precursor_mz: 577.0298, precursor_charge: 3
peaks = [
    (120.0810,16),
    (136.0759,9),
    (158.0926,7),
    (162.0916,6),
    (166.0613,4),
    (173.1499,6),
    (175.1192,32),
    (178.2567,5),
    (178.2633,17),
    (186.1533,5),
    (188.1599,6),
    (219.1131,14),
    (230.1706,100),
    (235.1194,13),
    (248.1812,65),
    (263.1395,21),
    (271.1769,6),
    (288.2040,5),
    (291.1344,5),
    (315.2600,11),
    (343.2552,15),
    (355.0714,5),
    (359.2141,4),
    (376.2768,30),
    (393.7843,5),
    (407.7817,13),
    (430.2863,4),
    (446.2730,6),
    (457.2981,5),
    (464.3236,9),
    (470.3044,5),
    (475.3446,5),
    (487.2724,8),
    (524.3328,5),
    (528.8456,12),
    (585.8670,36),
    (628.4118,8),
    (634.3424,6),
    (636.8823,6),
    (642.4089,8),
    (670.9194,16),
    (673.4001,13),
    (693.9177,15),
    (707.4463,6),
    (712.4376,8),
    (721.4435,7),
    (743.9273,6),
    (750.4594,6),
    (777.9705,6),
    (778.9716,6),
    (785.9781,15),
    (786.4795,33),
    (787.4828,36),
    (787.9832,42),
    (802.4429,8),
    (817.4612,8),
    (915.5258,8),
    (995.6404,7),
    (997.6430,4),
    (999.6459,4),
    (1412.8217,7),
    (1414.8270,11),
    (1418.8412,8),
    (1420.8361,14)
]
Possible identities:
1. (tmt)-INK(tmt)IENIGTLR 0.99
Elemental formula: C71[13C]8H139N19[15N]2O21 | Intensity explained: 40% | Bonds covered: 10 of 10 | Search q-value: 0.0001 | Protein: Protein phosphatase 1 regulatory subunit 7 (Ppp1r7, A0A8C2LDW2) | Protein positions: 177-187 | Species: Cricetulus griseus | Order not fixed by the main ion series: none
Fragment assignments:
- 158.0926: y1-NH3
- 175.1192: y1
- 230.1706: tag ion
- 271.1769: y2-NH3
- 288.2040: y2
- 315.2600: a1
- 343.2552: b1
- 407.7817: b3^2+
- 446.2730: y4
- 457.2981: b2
- 464.3236: b4^2+
- 528.8456: b5^2+
- 585.8670: b6^2+
- 642.4089: b7^2+
- 670.9194: b8^2+
- 673.4001: y6
- 693.9177: y10^2+
- 712.4376: b9-H2O^2+
- 721.4435: b9^2+
- 802.4429: y7
- 915.5258: y8

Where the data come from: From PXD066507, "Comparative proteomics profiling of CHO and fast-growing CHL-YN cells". Derived from Cricetulus griseus. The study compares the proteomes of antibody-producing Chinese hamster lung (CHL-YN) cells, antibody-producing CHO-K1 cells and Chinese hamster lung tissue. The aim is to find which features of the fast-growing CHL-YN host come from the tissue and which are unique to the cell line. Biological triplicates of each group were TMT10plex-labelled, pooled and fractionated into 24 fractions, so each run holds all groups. Experimental condition: tmt channels: CHO-K1-IgG cells, CHL-YN-IgG cells, lung tissue (triplicates); fraction: 24. The proteins had been digested by trypsin. Spectra were acquired by HCD fragmentation; the instrument was Orbitrap Fusion Lumos.